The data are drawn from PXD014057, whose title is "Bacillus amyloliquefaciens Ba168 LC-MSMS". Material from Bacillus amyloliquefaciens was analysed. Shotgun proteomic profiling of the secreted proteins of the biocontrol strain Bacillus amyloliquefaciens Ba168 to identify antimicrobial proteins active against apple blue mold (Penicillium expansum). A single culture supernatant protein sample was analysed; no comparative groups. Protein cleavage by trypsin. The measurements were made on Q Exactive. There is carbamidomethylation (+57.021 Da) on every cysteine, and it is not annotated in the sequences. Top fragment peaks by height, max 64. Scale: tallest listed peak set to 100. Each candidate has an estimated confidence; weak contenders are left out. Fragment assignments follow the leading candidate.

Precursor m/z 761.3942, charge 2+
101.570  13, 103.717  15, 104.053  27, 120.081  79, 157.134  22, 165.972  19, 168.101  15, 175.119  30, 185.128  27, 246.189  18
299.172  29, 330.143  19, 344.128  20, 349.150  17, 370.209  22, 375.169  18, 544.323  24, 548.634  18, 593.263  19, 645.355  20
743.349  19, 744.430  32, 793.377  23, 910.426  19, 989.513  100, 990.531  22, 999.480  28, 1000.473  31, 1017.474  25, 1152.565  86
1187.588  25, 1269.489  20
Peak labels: 175.119 (y1) | 544.323 (y4) | 744.430 (y6) | 989.513 (y8) | 1152.565 (y9) | 185.128 (b2) | 299.172 (b3) | 370.209 (b4) | 157.134 (a2) | 349.150 (int(NAY)) | 104.053 (immonium M)
Sequence: IANAYNMTVQQIR
Match confidence: very strong, 99%
Elemental formula: C65H108N20O20S
Theoretical neutral mass: 1520.7769 Da